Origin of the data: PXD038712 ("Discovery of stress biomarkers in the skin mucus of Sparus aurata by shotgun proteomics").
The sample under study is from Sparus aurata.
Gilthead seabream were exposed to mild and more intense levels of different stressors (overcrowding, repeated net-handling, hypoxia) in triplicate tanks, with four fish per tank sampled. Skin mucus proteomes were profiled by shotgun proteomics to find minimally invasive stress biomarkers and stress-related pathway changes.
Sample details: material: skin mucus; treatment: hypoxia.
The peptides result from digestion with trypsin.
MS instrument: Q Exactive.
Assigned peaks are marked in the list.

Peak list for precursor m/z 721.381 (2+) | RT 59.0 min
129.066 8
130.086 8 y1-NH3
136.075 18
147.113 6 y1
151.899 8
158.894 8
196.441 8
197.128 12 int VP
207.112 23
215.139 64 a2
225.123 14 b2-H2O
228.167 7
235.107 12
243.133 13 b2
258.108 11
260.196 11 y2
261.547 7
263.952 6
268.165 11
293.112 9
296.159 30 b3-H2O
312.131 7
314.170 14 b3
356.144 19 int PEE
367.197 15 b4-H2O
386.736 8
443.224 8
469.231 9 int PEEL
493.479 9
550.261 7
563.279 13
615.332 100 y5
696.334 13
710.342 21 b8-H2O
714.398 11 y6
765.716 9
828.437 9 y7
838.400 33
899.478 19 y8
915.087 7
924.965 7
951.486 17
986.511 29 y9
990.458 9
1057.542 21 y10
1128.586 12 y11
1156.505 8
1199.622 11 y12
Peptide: EIAAASANVPEELK, probability 0.99
Modified residues: none
Chemical formula: C62H104N16O23
Theoretical neutral mass: 1440.7460 Da
Intensity explained: 60%
Backbone bonds with an ion: 10 of 13
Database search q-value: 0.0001
Source protein: D-arabinitol 2-dehydrogenase [ribulose-forming] (zgc:113054, A0A671XF61)
Measured neutral mass: 1440.747 Da